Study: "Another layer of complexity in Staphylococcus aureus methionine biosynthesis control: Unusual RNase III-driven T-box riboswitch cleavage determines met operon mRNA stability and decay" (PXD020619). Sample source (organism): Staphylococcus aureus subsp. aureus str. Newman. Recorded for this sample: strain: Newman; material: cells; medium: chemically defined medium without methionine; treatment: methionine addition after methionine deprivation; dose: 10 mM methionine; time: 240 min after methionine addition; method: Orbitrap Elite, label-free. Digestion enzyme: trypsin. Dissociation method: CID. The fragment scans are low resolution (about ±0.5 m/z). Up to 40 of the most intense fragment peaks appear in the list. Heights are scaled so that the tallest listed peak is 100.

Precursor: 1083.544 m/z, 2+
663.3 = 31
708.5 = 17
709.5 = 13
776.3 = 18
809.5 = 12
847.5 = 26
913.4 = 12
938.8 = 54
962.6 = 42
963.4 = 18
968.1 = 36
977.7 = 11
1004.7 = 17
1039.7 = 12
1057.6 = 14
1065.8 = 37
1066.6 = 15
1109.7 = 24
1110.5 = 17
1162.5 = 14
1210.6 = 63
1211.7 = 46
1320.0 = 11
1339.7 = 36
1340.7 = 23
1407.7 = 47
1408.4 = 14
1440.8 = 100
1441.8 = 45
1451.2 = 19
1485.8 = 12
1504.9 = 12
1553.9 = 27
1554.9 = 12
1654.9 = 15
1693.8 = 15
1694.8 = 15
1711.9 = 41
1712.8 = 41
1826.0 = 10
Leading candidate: VNQIGTLTETFDAIEM(cam)AQK
How sure: 45%
Runners-up: VNQIGTLTETFDAIE(cam)MAQK (20%); VNQIGTLTETFDAIEMAQK(cam) (5%)
The fragments leave the site open.
Precursor neutral mass: 2165.073 Da
Fragment annotation, taking the likeliest candidate:
mz,ion
663.3,y5
847.5,y7
962.6,y8
1109.7,y9
1210.6,y10
1339.7,y11
1440.8,y12
1553.9,y13
1654.9,y14
1711.9,y15
913.4,y16^2
1057.6,b10
708.5,b7-H2O
809.5,b8-H2O
1039.7,b10-H2O
1485.8,b14-H2O
963.4,y8 13C
1110.5,y9 13C
1211.7,y10 13C
1340.7,y11 13C
1441.8,y12 13C
1554.9,y13 13C
1712.8,y15 13C